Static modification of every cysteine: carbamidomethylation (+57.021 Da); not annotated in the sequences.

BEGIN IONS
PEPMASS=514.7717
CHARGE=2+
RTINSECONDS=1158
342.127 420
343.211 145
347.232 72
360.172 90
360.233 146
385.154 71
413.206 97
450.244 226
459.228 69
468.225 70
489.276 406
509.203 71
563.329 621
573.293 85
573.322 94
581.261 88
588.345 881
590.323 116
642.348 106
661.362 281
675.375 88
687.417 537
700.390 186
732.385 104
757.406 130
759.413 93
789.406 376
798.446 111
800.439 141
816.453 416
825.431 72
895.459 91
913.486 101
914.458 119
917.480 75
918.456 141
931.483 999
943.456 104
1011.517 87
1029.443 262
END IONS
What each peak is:
y8: 931.48
y5: 588.35
y6: 687.42
b3: 342.13
y7: 816.45
y4: 489.28
y3: 360.23
y3-NH3: 343.21
y8-NH3: 914.46
y7-H2O: 798.45
Best candidate: PDEVVEKGR - 0.99
Modified residues: none | Molecular formula: C43H73N13O16 | Theoretical neutral mass: 1027.5298 Da | Bonds covered: 6 of 8 | Organism: Escherichia coli

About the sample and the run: Species listed for the study: Saccharomyces cerevisiae and Escherichia coli str. K-12 substr. W3110. Conditions of this sample: extract: newly synthesised protein eluate (amino acid-blocked streptavidin beads). Peptides were produced with trypsin as the protease. Data were collected on Bruker Daltonics timsTOF series.